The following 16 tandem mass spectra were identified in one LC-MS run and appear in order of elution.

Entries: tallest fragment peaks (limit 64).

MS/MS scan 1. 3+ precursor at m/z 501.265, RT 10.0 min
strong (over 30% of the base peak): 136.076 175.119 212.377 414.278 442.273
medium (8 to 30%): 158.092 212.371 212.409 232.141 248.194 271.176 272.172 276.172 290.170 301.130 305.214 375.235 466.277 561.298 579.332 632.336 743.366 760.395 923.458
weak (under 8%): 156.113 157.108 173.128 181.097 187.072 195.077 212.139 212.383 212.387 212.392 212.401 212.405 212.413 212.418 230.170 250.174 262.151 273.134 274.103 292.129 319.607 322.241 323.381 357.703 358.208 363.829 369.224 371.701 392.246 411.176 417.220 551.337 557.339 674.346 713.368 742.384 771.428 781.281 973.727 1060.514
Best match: (tmtpro)-HHYQAGESLR
Estimated confidence: 99%
Explained intensity: 61% | Source protein: Seizure 6-like protein 2 (Sez6l2, A6I9J3) | Protein positions: 787-796 | Order taken from the database: G6-E7, S8-L9
Explained peaks: 175.119: y1 +R | 375.235: y3 +SL | 561.298: y5 +GE | 632.336: y6 +A | 760.395: y7 +Q | 923.458: y8 +Y | 1060.514: y9 +H | 442.273: b1 +(tmtpro)-H | 579.332: b2 +H | 290.170: b2²⁺ | 371.701: b3²⁺ +Y | 157.108: y1-H2O | 158.092: y1-NH3 | 271.176: y2-NH3 | 358.208: y3-NH3 | 743.366: y7-NH3 | 414.278: a1 | 551.337: a2 | 187.072: internal GE | 273.134: internal HY-CO | 274.103: internal GES | 292.129: internal YQ | 301.130: internal HY | 136.076: imm. Y | 305.214: intact tag

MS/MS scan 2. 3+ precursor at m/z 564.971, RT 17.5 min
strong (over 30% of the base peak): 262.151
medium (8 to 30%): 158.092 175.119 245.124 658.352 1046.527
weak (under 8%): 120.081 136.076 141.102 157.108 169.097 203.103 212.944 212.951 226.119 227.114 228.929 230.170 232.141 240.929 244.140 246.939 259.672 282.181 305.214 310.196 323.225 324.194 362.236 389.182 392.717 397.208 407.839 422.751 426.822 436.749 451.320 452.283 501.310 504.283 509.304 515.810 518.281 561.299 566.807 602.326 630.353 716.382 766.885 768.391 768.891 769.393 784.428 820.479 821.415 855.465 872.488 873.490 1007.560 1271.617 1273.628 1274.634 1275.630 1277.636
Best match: (tmtpro)-GREPGAYPALDSR
Estimated confidence: 99%
Explained intensity: 71% | Source protein: Secretogranin-1 (Chgb, O35314) | Protein positions: 418-430 | Order taken from the database: P4-A6, L10-D11
Explained peaks: 175.119: y1 +R | 262.151: y2 +S | 561.299: y5 +ALD | 658.352: y6 +P | 821.415: y7 +Y | 1046.527: y10 +PGA | 362.236: b1 +(tmtpro)-G | 259.672: b2²⁺ +R | 324.194: b3²⁺ +E | 872.488: b6 +PGA | 436.749: b6²⁺ | 518.281: b7²⁺ +Y | 566.807: b8²⁺ +P | 602.326: b9²⁺ +A | 716.382: b11²⁺ +LD | 157.108: y1-H2O | 158.092: y1-NH3 | 244.140: y2-H2O | 245.124: y2-NH3 | 501.310: b2-NH3 | 630.353: b3-NH3 | 784.428: b5-NH3 | 392.717: b5-NH3²⁺ | 855.465: b6-NH3 | 141.102: internal PA-CO | 169.097: internal PA | 226.119: internal PGA | 282.181: internal PAL | 389.182: internal PGAY | 397.208: internal PALD | 136.076: imm. Y | 305.214: intact tag

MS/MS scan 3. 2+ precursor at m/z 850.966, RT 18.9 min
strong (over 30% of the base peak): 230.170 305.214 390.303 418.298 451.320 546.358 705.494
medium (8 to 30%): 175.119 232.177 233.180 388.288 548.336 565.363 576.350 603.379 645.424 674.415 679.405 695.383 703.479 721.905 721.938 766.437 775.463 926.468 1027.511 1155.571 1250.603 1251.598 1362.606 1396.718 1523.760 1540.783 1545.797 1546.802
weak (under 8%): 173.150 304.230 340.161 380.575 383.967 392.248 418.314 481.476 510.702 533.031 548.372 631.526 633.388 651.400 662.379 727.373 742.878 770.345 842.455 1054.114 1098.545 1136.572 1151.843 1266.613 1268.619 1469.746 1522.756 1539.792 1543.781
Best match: (tmtpro)-LQGATC(cam)SNNK(tmtpro)
Estimated confidence: 99%
Explained intensity: 53% | Source protein: Cytoplasmic dynein 1 heavy chain 1 (Dync1h1, P38650) | Protein positions: 4563-4572 | Order taken from the database: none
Explained peaks: 451.320: y1 +K(tmtpro) | 565.363: y2 +N | 679.405: y3 +N | 766.437: y4 +S | 926.468: y5 +C(cam) | 1027.511: y6 +T | 1098.545: y7 +A | 1155.571: y8 +G | 418.298: b1 +(tmtpro)-L | 546.358: b2 +Q | 603.379: b3 +G | 674.415: b4 +A | 775.463: b5 +T | 1136.572: b8 +C(cam)SN | 1250.603: b9 +N | 548.336: y2-NH3 | 662.379: y3-NH3 | 1266.613: y9-NH3 | 390.303: a1 | 842.455: prec-NH3²⁺ | 305.214: intact tag | 1251.598: b9+i

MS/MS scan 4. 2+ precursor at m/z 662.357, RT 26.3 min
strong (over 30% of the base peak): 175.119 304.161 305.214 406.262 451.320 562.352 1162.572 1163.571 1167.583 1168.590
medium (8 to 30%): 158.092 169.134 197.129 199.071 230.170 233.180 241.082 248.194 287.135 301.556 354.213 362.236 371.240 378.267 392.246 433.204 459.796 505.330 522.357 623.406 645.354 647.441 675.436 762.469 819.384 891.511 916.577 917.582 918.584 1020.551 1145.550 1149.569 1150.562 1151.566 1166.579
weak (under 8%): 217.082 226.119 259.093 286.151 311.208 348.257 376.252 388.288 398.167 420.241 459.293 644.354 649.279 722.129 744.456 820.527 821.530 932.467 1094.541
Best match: (tmtpro)-SLGLSEEER
Estimated confidence: 99%
Explained intensity: 40% | Order taken from the database: none
Explained peaks: 175.119: y1 +R | 304.161: y2 +E | 433.204: y3 +E | 649.279: y5 +SE | 819.384: y7 +GL | 932.467: y8 +L | 392.246: b1 +(tmtpro)-S | 505.330: b2 +L | 562.352: b3 +G | 675.436: b4 +L | 762.469: b5 +S | 891.511: b6 +E | 1020.551: b7 +E | 158.092: y1-NH3 | 286.151: y2-H2O | 287.135: y2-NH3 | 744.456: b5-H2O | 647.441: a4 | 305.214: intact tag

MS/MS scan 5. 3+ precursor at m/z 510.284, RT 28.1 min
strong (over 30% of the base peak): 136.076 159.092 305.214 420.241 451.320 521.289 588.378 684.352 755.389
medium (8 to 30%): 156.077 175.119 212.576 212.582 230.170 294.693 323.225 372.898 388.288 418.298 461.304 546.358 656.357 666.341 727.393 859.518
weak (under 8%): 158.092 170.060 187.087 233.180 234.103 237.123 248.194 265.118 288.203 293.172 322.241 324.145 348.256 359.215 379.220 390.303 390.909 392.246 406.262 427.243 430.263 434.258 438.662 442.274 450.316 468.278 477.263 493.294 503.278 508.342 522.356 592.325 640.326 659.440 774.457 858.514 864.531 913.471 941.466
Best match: (tmtpro)-DTYAWHK(tmtpro)
Estimated confidence: 98%
Explained intensity: 64% | Source protein: Phosphatidylinositol 3,4,5-trisphosphate 5-phosphatase 2 (Inppl1, Q9WVR3) | Protein positions: 670-676 | Order taken from the database: none
Explained peaks: 451.320: y1 +K(tmtpro) | 588.378: y2 +H | 294.693: y2²⁺ | 774.457: y3 +W | 420.241: b1 +(tmtpro)-D | 521.289: b2 +T | 684.352: b3 +Y | 755.389: b4 +A | 941.466: b5 +W | 379.220: y3-NH3²⁺ | 503.278: b2-H2O | 666.341: b3-H2O | 392.246: a1 | 493.294: a2 | 656.357: a3 | 727.393: a4 | 913.471: a5 | 237.123: internal TY-CO | 265.118: internal TY | 324.145: internal WH | 136.076: imm. Y | 159.092: imm. W | 305.214: intact tag

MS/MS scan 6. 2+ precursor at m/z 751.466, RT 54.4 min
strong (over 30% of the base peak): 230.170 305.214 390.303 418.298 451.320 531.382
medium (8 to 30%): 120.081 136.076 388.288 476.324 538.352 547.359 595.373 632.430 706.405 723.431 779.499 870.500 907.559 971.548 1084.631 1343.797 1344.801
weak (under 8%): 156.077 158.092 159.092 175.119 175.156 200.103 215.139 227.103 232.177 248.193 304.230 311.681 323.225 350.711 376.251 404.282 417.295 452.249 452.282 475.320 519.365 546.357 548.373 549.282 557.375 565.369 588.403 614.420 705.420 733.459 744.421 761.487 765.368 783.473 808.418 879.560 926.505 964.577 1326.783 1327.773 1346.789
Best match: (tmtpro)-ILTFQGSK(tmtpro)
Estimated confidence: 99%
Explained intensity: 63% | Order taken from the database: none
Explained peaks: 451.320: y1 +K(tmtpro) | 538.352: y2 +S | 595.373: y3 +G | 723.431: y4 +Q | 870.500: y5 +F | 971.548: y6 +T | 1084.631: y7 +L | 418.298: b1 +(tmtpro)-I | 531.382: b2 +L | 632.430: b3 +T | 779.499: b4 +F | 907.559: b5 +Q | 964.577: b6 +G | 705.420: y4-H2O | 706.405: y4-NH3 | 614.420: b3-H2O | 761.487: b4-H2O | 390.303: a1 | 879.560: a5 | 215.139: internal LT | 120.081: imm. F | 305.214: intact tag

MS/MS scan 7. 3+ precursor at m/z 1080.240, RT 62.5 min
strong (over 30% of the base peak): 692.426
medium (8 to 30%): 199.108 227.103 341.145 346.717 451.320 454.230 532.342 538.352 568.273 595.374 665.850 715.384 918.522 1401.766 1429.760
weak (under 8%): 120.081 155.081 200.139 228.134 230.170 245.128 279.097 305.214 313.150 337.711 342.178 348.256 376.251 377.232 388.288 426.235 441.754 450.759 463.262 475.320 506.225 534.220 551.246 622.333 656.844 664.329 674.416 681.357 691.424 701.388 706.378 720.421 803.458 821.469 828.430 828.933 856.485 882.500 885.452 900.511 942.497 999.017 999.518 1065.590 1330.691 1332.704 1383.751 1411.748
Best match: (tmtpro)-AVGSM(ox)PTAGSAGSVPENLNLFPEPGSK(tmtpro)
Estimated confidence: 90%
Explained intensity: 72% | Source protein: Small ArfGAP2 (Smap2, A0A8J8XM71) | Protein positions: 238-264 | Order taken from the database: S4-L20
Explained peaks: 451.320: y1 +K(tmtpro) | 538.352: y2 +S | 595.374: y3 +G | 692.426: y4 +P | 346.717: y4²⁺ | 821.469: y5 +E | 918.522: y6 +P | 1065.590: y7 +F | 376.251: b1 +(tmtpro)-A | 475.320: b2 +V | 532.342: b3 +G | 674.416: y4-H2O | 337.711: y4-H2O²⁺ | 803.458: y5-H2O | 900.511: y6-H2O | 450.759: y6-H2O²⁺ | 1330.691: b13-CH4SO | 1429.760: b14-CH4SO | 348.256: a1 | 155.081: internal PG | 199.108: internal PT | 200.139: internal NL-CO | 227.103: internal PE | 228.134: internal NL | 245.128: internal FP | 341.145: internal PEN | 342.178: internal NLN | 454.230: internal PENL | 568.273: internal PENLN | 681.357: internal PENLNL | 120.081: imm. F | 305.214: intact tag

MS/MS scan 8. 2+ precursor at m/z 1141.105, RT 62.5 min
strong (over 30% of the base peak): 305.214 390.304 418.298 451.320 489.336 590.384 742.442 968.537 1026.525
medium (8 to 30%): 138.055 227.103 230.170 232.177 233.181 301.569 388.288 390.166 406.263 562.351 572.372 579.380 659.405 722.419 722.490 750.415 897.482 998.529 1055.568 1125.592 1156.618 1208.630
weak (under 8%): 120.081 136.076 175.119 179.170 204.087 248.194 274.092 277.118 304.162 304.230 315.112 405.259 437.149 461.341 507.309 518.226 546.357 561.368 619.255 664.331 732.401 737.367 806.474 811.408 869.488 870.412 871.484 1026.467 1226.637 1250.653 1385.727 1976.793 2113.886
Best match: (tmtpro)-LATC(cam)FEVTSPEYQK(tmtpro)
Estimated confidence: 99%
Explained intensity: 79% | Source protein: Alsin (Als2, P0C5Y8) | Protein positions: 848-861 | Order taken from the database: none
Explained peaks: 451.320: y1 +K(tmtpro) | 579.380: y2 +Q | 742.442: y3 +Y | 871.484: y4 +E | 968.537: y5 +P | 1055.568: y6 +S | 1156.618: y7 +T | 418.298: b1 +(tmtpro)-L | 489.336: b2 +A | 590.384: b3 +T | 750.415: b4 +C(cam) | 897.482: b5 +F | 1026.525: b6 +E | 1125.592: b7 +V | 1226.637: b8 +T | 561.368: y2-H2O | 562.351: y2-NH3 | 572.372: b3-H2O | 732.401: b4-H2O | 1208.630: b8-H2O | 390.304: a1 | 461.341: a2 | 722.419: a4 | 869.488: a5 | 998.529: a6 | 227.103: internal PE | 277.118: internal FE | 390.166: internal PEY | 437.149: internal C(cam)FE | 518.226: internal PEYQ | 120.081: imm. F | 136.076: imm. Y | 305.214: intact tag

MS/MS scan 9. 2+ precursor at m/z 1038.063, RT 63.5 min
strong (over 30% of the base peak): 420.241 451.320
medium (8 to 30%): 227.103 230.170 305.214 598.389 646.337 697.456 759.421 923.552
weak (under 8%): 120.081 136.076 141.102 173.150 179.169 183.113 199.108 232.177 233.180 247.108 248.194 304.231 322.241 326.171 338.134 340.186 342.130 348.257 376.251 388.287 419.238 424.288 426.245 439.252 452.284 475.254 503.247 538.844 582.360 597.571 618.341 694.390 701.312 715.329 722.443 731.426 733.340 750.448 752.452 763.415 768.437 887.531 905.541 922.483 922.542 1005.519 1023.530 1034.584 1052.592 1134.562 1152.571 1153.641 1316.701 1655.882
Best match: (tmtpro)-DPEIYTEPEVFK(tmtpro)
Estimated confidence: 99%
Explained intensity: 80% | Order taken from the database: P2-E3, P8-E9
Explained peaks: 451.320: y1 +K(tmtpro) | 598.389: y2 +F | 697.456: y3 +V | 923.552: y5 +PE | 1052.592: y6 +E | 1153.641: y7 +T | 1316.701: y8 +Y | 1655.882: y11 +PEI | 420.241: b1 +(tmtpro)-D | 646.337: b3 +PE | 759.421: b4 +I | 922.483: b5 +Y | 1023.530: b6 +T | 1152.571: b7 +E | 905.541: y5-H2O | 1034.584: y6-H2O | 1005.519: b6-H2O | 1134.562: b7-H2O | 618.341: a3 | 731.426: a4 | 199.108: internal PE-CO | 227.103: internal PE | 326.171: internal PEV | 340.186: internal PEI | 503.247: internal PEIY | 733.340: internal PEIYTE | 120.081: imm. F | 136.076: imm. Y | 305.214: intact tag

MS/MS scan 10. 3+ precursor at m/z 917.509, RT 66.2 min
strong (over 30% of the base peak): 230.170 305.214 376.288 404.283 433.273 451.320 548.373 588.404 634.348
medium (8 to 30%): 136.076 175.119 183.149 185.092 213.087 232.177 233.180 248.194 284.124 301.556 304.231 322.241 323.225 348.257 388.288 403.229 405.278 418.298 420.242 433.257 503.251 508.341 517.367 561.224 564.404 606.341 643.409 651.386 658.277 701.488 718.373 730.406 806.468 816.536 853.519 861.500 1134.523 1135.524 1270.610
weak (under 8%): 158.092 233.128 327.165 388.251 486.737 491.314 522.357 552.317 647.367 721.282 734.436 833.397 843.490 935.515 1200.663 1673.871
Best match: (tmtpro)-QPLYEFEDC(cam)LGGGK(tmtpro)PK(tmtpro)
Estimated confidence: 90%
Explained intensity: 32% | Source protein: Ubiquitin-like modifier-activating enzyme ATG7 (Atg7, Q641Y5) | Protein positions: 394-409 | Order taken from the database: P2-L3, F6-K14
Explained peaks: 451.320: y1 +K(tmtpro) | 548.373: y2 +P | 433.273: b1 +(tmtpro)-Q | 643.409: b3 +PL | 806.468: b4 +Y | 935.515: b5 +E | 405.278: a1 | 503.251: internal PLYE | 136.076: imm. Y | 305.214: intact tag

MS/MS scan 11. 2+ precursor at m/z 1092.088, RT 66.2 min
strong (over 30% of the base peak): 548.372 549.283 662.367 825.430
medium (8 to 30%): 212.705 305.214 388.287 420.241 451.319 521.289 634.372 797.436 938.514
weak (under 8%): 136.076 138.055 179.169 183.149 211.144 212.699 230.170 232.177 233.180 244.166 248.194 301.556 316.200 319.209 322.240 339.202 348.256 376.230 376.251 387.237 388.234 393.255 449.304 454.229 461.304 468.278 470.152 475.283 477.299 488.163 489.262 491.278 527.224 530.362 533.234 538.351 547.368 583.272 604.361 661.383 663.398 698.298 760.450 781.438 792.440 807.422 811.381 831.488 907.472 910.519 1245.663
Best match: (tmtpro)-DEIYIPLQDEDPK(tmtpro)
Estimated confidence: 99%
Explained intensity: 80% | Order taken from the database: P6-Q8
Explained peaks: 451.319: y1 +K(tmtpro) | 548.372: y2 +P | 663.398: y3 +D | 792.440: y4 +E | 907.472: y5 +D | 1245.663: y8 +PLQ | 420.241: b1 +(tmtpro)-D | 549.283: b2 +E | 662.367: b3 +I | 825.430: b4 +Y | 938.514: b5 +I | 530.362: y2-H2O | 807.422: b4-H2O | 521.289: a2 | 634.372: a3 | 797.436: a4 | 910.519: a5 | 183.149: internal IP-CO | 211.144: internal IP | 339.202: internal PLQ | 454.229: internal PLQD | 488.163: internal QDED | 583.272: internal PLQDE | 698.298: internal PLQDED | 136.076: imm. Y | 305.214: intact tag

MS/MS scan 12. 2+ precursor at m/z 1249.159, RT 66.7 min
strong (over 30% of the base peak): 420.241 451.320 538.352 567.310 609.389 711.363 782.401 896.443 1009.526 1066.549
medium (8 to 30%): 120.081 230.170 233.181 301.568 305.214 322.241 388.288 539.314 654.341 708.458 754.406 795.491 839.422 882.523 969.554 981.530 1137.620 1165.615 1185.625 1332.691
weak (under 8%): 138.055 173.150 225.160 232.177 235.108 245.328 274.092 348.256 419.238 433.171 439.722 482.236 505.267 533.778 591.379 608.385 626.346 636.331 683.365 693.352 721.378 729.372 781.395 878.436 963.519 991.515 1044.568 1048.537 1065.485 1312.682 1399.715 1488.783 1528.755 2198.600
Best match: (tmtpro)-DFSGAGGIGVFSESSSVASK(tmtpro)
Estimated confidence: 99%
Explained intensity: 85% | Order taken from the database: none
Explained peaks: 451.320: y1 +K(tmtpro) | 538.352: y2 +S | 609.389: y3 +A | 708.458: y4 +V | 795.491: y5 +S | 882.523: y6 +S | 969.554: y7 +S | 1185.625: y9 +SE | 1332.691: y10 +F | 1488.783: y12 +GV | 420.241: b1 +(tmtpro)-D | 567.310: b2 +F | 654.341: b3 +S | 711.363: b4 +G | 782.401: b5 +A | 839.422: b6 +G | 896.443: b7 +G | 1009.526: b8 +I | 1066.549: b9 +G | 1165.615: b10 +V | 1312.682: b11 +F | 1399.715: b12 +S | 1528.755: b13 +E | 591.379: y3-H2O | 636.331: b3-H2O | 693.352: b4-H2O | 878.436: b7-H2O | 991.515: b8-H2O | 1048.537: b9-H2O | 539.314: a2 | 626.346: a3 | 683.365: a4 | 754.406: a5 | 981.530: a8 | 1137.620: a10 | 235.108: internal FS | 120.081: imm. F | 305.214: intact tag

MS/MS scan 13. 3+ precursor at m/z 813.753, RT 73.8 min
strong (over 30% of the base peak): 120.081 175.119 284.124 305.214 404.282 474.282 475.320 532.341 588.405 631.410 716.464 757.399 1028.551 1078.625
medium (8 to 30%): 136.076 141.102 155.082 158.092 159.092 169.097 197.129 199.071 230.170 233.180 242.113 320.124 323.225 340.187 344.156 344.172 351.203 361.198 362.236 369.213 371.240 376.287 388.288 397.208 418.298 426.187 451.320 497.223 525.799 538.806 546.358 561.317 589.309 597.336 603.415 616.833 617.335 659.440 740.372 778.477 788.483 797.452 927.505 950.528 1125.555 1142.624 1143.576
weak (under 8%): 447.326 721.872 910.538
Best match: (tmtpro)-GIGVFGDM(ox)AQDTGIPADIWR
Estimated confidence: 90%
Explained intensity: 60% | Source protein: Methionine--tRNA ligase, cytoplasmic (Mars1, D3Z941) | Protein positions: 601-620 | Order taken from the database: G6-D7, M8-Q10, G13-I14, P15-A16
Explained peaks: 175.119: y1 +R | 361.198: y2 +W | 474.282: y3 +I | 589.309: y4 +D | 757.399: y6 +PA | 927.505: y8 +GI | 1028.551: y9 +T | 1143.576: y10 +D | 362.236: b1 +(tmtpro)-G | 475.320: b2 +I | 532.341: b3 +G | 631.410: b4 +V | 778.477: b5 +F | 950.528: b7 +GD | 158.092: y1-NH3 | 344.172: y2-NH3 | 740.372: y6-NH3 | 447.326: a2 | 603.415: a4 | 141.102: internal PA-CO | 169.097: internal PA | 284.124: internal PAD | 320.124: internal FGD | 369.213: internal TGIP | 397.208: internal IPAD | 120.081: imm. F | 159.092: imm. W | 305.214: intact tag

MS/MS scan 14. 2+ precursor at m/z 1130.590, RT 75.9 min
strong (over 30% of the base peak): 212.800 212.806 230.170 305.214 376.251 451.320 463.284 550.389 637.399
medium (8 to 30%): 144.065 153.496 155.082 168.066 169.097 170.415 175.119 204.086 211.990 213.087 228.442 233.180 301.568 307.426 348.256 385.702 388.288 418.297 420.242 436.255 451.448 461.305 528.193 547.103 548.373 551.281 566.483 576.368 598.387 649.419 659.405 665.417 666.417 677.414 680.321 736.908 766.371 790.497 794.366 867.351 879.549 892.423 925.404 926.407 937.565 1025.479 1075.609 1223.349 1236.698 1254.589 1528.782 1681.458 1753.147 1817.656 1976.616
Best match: (tmtpro)-MDENMVIDETLDVK(tmtpro)
Estimated confidence: 99%
Explained intensity: 29% | Source protein: Amyloid beta precursor like protein 2 (Aplp2, P15943) | Protein positions: 651-664 | Order taken from the database: I7-E9, T10-L11
Explained peaks: 451.320: y1 +K(tmtpro) | 550.389: y2 +V | 665.417: y3 +D | 879.549: y5 +TL | 1236.698: y8 +IDE | 436.255: b1 +(tmtpro)-M | 551.281: b2 +D | 680.321: b3 +E | 794.366: b4 +N | 925.404: b5 +M | 766.371: a4 | 305.214: intact tag

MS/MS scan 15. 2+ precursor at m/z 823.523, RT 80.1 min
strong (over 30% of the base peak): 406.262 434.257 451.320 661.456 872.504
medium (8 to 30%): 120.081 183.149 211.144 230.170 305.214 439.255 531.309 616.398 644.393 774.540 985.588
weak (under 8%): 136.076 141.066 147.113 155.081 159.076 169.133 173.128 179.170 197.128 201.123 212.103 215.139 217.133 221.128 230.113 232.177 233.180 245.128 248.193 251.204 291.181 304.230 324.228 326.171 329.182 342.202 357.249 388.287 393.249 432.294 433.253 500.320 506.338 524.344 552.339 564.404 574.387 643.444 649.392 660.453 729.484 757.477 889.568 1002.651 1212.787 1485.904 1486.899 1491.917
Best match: (tmtpro)-EPILDLPLK(tmtpro)
Estimated confidence: 99%
Explained intensity: 78% | Source protein: Type II inositol 1,4,5-trisphosphate 5-phosphatase (Inpp5b, D4A2N2) | Protein positions: 799-807 | Order taken from the database: none
Explained peaks: 451.320: y1 +K(tmtpro) | 564.404: y2 +L | 661.456: y3 +P | 774.540: y4 +L | 889.568: y5 +D | 1002.651: y6 +L | 1212.787: y8 +PI | 434.257: b1 +(tmtpro)-E | 531.309: b2 +P | 644.393: b3 +I | 757.477: b4 +L | 872.504: b5 +D | 985.588: b6 +L | 643.444: y3-H2O | 406.262: a1 | 616.398: a3 | 729.484: a4 | 183.149: internal PI-CO | 211.144: internal PI | 324.228: internal PIL | 326.171: internal DLP | 342.202: internal ILD | 439.255: internal PILD | 552.339: internal PILDL | 649.392: internal PILDLP | 305.214: intact tag

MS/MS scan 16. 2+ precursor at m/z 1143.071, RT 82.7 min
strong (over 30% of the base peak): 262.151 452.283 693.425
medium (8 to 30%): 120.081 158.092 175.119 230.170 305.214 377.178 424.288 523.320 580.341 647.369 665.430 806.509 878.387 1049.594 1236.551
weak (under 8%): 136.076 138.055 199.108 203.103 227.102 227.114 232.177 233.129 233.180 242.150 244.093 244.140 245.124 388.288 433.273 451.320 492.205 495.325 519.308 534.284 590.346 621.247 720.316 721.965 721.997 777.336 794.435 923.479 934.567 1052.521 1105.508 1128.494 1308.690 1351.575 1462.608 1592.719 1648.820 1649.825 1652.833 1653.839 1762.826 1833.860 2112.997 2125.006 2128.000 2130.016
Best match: (tmtpro)-FAGLLQDMQVTGVEDDSR
Estimated confidence: 99%
Explained intensity: 77% | Source protein: C-type lectin domain containing 16A (Clec16a, A0A8I5ZW56) | Protein positions: 761-778 | Order taken from the database: none
Explained peaks: 175.119: y1 +R | 262.151: y2 +S | 377.178: y3 +D | 492.205: y4 +D | 621.247: y5 +E | 720.316: y6 +V | 777.336: y7 +G | 878.387: y8 +T | 1105.508: y10 +QV | 1236.551: y11 +M | 1351.575: y12 +D | 1592.719: y14 +LQ | 1762.826: y16 +GL | 1833.860: y17 +A | 452.283: b1 +(tmtpro)-F | 523.320: b2 +A | 580.341: b3 +G | 693.425: b4 +L | 806.509: b5 +L | 934.567: b6 +Q | 1049.594: b7 +D | 1308.690: b9 +MQ | 158.092: y1-NH3 | 244.140: y2-H2O | 245.124: y2-NH3 | 1462.608: y13-NH3 | 424.288: a1 | 495.325: a2 | 665.430: a4 | 242.150: internal LQ | 244.093: internal QD | 120.081: imm. F | 305.214: intact tag

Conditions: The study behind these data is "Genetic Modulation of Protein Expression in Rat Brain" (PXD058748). The sample derives from Rattus norvegicus. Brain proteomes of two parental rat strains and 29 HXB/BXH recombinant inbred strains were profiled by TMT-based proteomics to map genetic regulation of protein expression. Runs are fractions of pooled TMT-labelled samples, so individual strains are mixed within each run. Sample details: material: whole brain. Enzymatic digestion was performed using trypsin. Setup: Orbitrap Fusion, HCD.